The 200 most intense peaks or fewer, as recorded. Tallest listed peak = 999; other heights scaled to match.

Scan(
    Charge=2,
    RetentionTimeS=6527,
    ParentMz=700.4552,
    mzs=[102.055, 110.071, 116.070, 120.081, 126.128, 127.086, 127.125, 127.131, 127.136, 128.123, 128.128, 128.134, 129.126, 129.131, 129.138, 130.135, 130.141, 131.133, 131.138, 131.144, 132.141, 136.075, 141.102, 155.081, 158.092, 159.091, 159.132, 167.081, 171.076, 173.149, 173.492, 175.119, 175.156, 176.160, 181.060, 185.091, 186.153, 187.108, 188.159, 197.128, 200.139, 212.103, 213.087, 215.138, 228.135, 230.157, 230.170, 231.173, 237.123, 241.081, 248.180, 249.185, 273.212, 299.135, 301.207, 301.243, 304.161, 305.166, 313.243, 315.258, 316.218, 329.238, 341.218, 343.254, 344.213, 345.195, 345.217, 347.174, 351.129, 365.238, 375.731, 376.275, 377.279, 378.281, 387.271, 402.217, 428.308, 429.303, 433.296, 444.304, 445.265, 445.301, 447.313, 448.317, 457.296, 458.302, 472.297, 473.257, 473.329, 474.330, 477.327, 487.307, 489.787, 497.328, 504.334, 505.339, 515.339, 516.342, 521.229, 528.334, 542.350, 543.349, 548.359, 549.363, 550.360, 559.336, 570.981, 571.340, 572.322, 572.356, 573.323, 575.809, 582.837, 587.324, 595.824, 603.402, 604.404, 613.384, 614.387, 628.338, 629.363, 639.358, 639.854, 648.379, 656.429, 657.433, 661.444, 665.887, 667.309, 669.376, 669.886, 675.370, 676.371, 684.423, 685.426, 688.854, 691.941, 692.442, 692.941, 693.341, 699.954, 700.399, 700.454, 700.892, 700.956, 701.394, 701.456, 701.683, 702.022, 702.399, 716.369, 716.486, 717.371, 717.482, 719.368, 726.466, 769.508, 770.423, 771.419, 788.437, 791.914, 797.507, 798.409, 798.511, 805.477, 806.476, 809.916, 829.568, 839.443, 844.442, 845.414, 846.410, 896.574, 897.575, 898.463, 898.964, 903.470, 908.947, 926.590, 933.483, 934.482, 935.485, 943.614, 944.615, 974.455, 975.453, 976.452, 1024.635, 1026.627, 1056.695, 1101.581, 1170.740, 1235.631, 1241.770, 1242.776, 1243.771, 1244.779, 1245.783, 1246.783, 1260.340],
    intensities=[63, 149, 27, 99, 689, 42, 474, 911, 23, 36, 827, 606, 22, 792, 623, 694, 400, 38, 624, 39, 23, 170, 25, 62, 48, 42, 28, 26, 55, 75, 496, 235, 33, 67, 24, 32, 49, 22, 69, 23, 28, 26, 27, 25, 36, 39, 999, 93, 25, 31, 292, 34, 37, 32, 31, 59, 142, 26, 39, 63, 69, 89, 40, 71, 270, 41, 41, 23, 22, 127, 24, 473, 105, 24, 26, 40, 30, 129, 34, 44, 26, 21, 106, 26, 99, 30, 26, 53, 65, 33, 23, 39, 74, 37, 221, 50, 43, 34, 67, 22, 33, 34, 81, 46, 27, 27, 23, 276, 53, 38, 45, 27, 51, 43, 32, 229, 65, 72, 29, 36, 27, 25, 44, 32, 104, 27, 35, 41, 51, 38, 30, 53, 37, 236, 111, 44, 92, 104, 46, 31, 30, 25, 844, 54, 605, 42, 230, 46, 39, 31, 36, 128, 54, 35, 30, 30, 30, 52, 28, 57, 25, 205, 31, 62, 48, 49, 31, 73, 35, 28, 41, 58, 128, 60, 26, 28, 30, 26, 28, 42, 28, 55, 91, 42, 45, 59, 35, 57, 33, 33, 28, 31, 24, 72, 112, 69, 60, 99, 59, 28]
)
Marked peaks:
376.275	y1 +K(+229.16)
504.334	y2 +Q
603.402	y3 +V
716.486	y4 +I
829.568	y5 +L
943.614	y6 +N
1056.695	y7 +I
344.213	b1 +(+229.16)-N
457.296	b2 +I
571.340	b3 +N
684.423	b4 +L
797.507	b5 +I
896.574	b6 +V
1024.635	b7 +Q
487.307	y2-NH3
926.590	y6-NH3
316.218	a1
429.303	a2
543.349	a3
656.429	a4
769.508	a5
691.941	prec-NH3++
700.454	prec++
341.218	int INL
230.170	whole tag
126.128	reporter ion
127.125	reporter ion
127.131	reporter ion
127.136	reporter ion
128.123	reporter ion
128.128	reporter ion
128.134	reporter ion
129.126	reporter ion
129.131	reporter ion
129.138	reporter ion
130.135	reporter ion
130.141	reporter ion
131.133	reporter ion
131.138	reporter ion
131.144	reporter ion
132.141	reporter ion isotope
231.173	whole tag isotope
345.217	b1 isotope
377.279	y1 isotope
378.281	y1 2nd isotope
458.302	b2 isotope
505.339	y2 isotope
604.404	y3 isotope
657.433	a4 isotope
685.426	b4 isotope
692.442	prec-NH3++ isotope
692.941	prec-NH3++ 2nd isotope
700.956	prec++ isotope
701.456	prec++ 2nd isotope
798.511	b5 isotope
897.575	b6 isotope
944.615	y6 isotope
Suggested sequence: (+229.16)-NINLIVQK(+229.16) 0.99
Error: -0.4 ppm | Bonds covered: 7 of 7 | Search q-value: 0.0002
Likely co-fragmented peptide: (+229.16)-LEDEEEM(+15.99)NAELTAK(+229.16)/3 at m/z 699.35, with y2 447.313, b2 472.297, y3 548.359, b3 587.324, y4 661.444, b4 716.369, b6 974.455

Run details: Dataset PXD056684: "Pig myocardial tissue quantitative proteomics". The sample derives from Sus scrofa domesticus. The sample: strain: Large White; material: myocardial tissue. Digestion: trypsin. The mass spectrometer used was Orbitrap Fusion, with HCD as the fragmentation method.